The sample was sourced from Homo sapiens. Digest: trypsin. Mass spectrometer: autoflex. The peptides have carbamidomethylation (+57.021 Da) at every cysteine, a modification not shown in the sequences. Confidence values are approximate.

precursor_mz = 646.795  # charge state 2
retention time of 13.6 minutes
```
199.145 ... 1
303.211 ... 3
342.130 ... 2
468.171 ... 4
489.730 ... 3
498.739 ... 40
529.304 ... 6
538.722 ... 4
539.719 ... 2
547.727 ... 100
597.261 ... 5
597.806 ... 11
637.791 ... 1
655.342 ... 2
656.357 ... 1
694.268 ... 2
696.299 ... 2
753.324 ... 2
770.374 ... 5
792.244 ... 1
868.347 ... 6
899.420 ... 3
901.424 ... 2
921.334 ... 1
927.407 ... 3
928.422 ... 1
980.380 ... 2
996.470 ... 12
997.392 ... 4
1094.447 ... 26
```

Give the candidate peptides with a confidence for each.
VVPEDGS[+79.9663]PEKR, probability 99%

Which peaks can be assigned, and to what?
199.15 -> b2, 303.21 -> y2, 342.13 -> internal-PED, 498.74 -> y9-H3PO4^2, 529.30 -> y4, 538.72 -> y9-H2O^2, 547.73 -> y9^2, 597.26 -> y10^2, 597.81 -> prec-H3PO4^2, 637.79 -> prec-H2O^2, 655.34 -> y6-H3PO4, 696.30 -> y5, 753.32 -> y6, 770.37 -> y7-H3PO4, 868.35 -> y7, 899.42 -> y8-H3PO4, 980.38 -> y8-NH3, 996.47 -> y9-H3PO4, 997.39 -> y8, 1094.45 -> y9

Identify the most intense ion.
What appears at m/z 547.727 is y9^2, namely the last 9 residues (PEDGSPEKR), charge 2+.